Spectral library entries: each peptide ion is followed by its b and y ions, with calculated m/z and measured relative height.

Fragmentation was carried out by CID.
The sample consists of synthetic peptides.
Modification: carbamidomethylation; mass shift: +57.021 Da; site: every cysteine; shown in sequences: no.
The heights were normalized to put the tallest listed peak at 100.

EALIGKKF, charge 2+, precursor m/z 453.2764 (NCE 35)
166.086(77) y1
201.087(31) b2
240.152(2) y4++
294.181(23) y2
296.694(15) y5++
314.171(62) b3
353.237(33) y6++
370.737(65) b7++
388.755(60) y7++
422.276(44) y3
427.255(21) b4
479.298(100) y4
484.277(8) b5
592.382(65) y5
612.372(10) b6
705.466(38) y6
740.466(63) b7
776.503(4) y7

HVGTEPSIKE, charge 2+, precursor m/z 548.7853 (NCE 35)
237.135(32) b2
276.155(17) y2
294.156(2) b3
354.669(3) b7++
389.239(3) y3
395.204(2) b4
402.211(2) y7++
411.211(3) b8++
430.722(1) y8++
475.259(2) b9++
476.271(3) y4
480.256(4) y9++
524.246(31) b5
573.324(34) y5
621.299(2) b6
702.367(5) y6
708.331(11) b7
803.415(20) y7
821.415(71) b8
860.436(100) y8
949.510(9) b9
959.504(16) y9

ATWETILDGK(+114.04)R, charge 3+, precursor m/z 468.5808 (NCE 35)
173.092(7) b2
237.643(2) y3++
295.156(4) y4++
408.240(3) y6++
417.257(1) y2
458.764(3) y7++
474.278(4) y3
523.285(5) y8++
589.305(12) y4
615.312(1) b10++
616.325(100) y9++
666.849(3) y10++
702.389(6) y5

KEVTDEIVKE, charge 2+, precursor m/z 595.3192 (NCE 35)
258.145(5) b2
276.155(26) y2
357.213(8) b3
375.224(10) y3
458.261(4) b4
488.308(7) y4
521.793(4) b9++
531.272(11) y9++
573.288(17) b5
617.350(17) y5
702.330(6) b6
732.377(6) y6
815.415(27) b7
833.425(16) y7
914.483(100) b8
932.494(27) y8
1042.578(7) b9
1061.536(35) y9

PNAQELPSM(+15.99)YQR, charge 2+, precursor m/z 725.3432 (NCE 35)
212.103(2) b2
283.140(4) b3
411.199(7) b4
455.726(1) y7++
466.241(5) y3
520.247(2) y8++
540.241(13) b5
613.276(2) y4
653.325(32) b6
676.817(4) y11++
700.308(14) y5
797.361(100) y6
910.445(31) y7
984.445(1) b9
1039.488(17) y8
1147.509(1) b10
1167.546(8) y9
1238.583(8) y10
1352.626(1) y11

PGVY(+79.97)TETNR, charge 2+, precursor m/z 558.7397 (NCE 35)
175.119(8) y1
254.150(21) b3
289.162(12) y2
310.654(2) y5++
390.210(60) y3
432.168(1) y6++
481.703(38) y7++
497.180(45) b4
510.213(41) y8++
519.252(43) y4
598.227(4) b5
620.300(73) y5
727.270(25) b6
828.318(3) b7
863.329(100) y6
942.360(10) b8
962.398(38) y7
1019.419(70) y8

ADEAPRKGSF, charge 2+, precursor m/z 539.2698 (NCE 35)
166.086(1) y1
187.071(10) b2
253.118(2) y2
297.672(3) y5++
316.114(13) b3
346.198(9) y6++
381.716(44) y7++
387.151(6) b4
438.235(26) y4
446.238(100) y8++
456.730(8) b9++
503.751(16) y9++
594.336(3) y5
640.305(3) b6
691.389(55) y6
762.426(20) y7
768.400(7) b7
825.421(2) b8
891.468(6) y8

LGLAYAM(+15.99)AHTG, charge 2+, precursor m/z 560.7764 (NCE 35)
171.113(3) b2
284.197(16) b3
302.131(1) y6++
314.146(5) y3
355.234(23) b4
383.663(5) y7++
385.183(8) y4
419.182(4) y8++
472.737(20) b9++
475.724(43) y9++
504.234(23) y10++
518.297(28) b5
523.260(10) b10++
532.218(34) y5
589.334(11) b6
603.255(68) y6
736.370(7) b7
766.319(100) y7
807.407(4) b8
837.356(54) y8
944.466(6) b9
950.440(5) y9
1007.461(6) y10

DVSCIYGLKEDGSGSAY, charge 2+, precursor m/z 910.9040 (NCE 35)
302.135(3) b3
340.150(4) y3
397.172(6) y4
457.199(4) y9++
462.165(6) b4
484.204(19) y5
518.760(2) b9++
541.225(14) y6
542.251(3) y11++
575.249(20) b5
583.282(2) b10++
623.783(5) y12++
640.795(2) b11++
656.252(13) y7
669.306(6) b12++
680.325(3) y13++
712.822(7) b13++
738.313(34) b6
741.332(10) b14++
760.340(9) y14++
785.295(63) y8
795.334(25) b7
803.856(43) y15++
820.367(93) b16++
853.391(18) y16++
913.390(1) y9
1026.474(20) y10
1036.513(13) b9
1083.495(100) y11
1165.556(28) b10
1246.559(77) y12
1280.583(26) b11
1337.604(13) b12
1359.643(10) y13
1424.636(19) b13
1481.658(11) b14
1519.673(3) y14
1568.690(9) b15
1606.705(2) y15
1639.727(2) b16

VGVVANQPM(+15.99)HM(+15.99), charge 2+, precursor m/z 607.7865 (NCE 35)
256.166(14) b3
303.112(5) y2
355.234(8) b4
395.155(1) y6++
426.271(11) b5
430.673(2) y7++
450.148(2) y3
480.207(22) y8++
525.263(11) b10++
529.742(15) y9++
540.314(8) b6
547.200(100) y4
558.252(9) y10++
668.373(21) b7
675.259(9) y5
765.425(2) b8
789.302(39) y6
860.339(45) y7
912.461(3) b9
959.407(15) y8
1049.520(4) b10
1058.476(1) y9

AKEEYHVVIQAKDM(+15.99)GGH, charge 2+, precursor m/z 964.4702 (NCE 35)
329.182(1) b3
417.155(16) y4
430.190(2) y8++
458.225(4) b4
532.182(15) y5
585.800(2) y11++
621.288(9) b5
654.330(2) y12++
660.277(14) y6
698.883(1) b12++
731.314(29) y7
735.862(5) y13++
756.396(2) b13++
758.347(37) b6
800.383(11) y14++
829.914(15) b14++
857.415(100) b7
858.425(28) b15++
859.373(22) y8
864.904(19) y15++
886.935(37) b16++
928.952(11) y16++
956.484(29) b8
972.457(22) y9
1069.568(71) b9
1071.525(79) y10
1170.594(36) y11
1197.626(37) b10
1268.663(29) b11
1307.652(31) y12
1396.758(22) b12
1470.716(14) y13
1511.785(36) b13
1599.758(2) y14
1658.821(5) b14
1772.864(4) b16

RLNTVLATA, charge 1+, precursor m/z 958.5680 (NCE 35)
270.192(2) b2
384.235(9) b3
485.283(13) b4
575.340(1) y6
584.352(16) b5
697.436(32) b6
768.473(38) b7
802.467(1) y8
869.520(100) b8

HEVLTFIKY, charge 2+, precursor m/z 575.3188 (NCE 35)
182.081(2) y1
267.109(14) b2
310.176(24) y2
366.177(6) b3
423.260(4) y3
479.261(6) b4
484.782(2) b8++
580.309(1) b5
671.376(6) y5
727.377(30) b6
784.460(10) y6
840.461(100) b7
883.529(26) y7
968.556(7) b8
1012.571(12) y8

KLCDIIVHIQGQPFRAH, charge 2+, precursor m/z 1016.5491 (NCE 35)
383.215(3) y3
402.217(3) b3
470.741(2) y8++
490.273(6) b8++
517.244(13) b4
595.812(3) y10++
627.336(37) y5
630.328(10) b5
701.889(2) y12++
743.412(17) b6
751.911(1) b13++
755.395(4) y6
758.431(5) y13++
812.416(28) y7
815.944(3) y14++
825.445(3) b14++
842.480(32) b7
895.960(19) y15++
903.496(28) b15++
939.014(69) b16++
940.475(47) y8
952.502(40) y16++
979.539(31) b8
1053.559(47) y9
1092.623(38) b9
1190.618(100) y10
1220.682(23) b10
1277.703(7) b11
1289.686(54) y11
1402.770(30) y12
1405.762(40) b12
1515.854(26) y13
1630.881(4) y14
1649.883(3) b14
1790.912(1) y15
1805.984(2) b15
1877.021(2) b16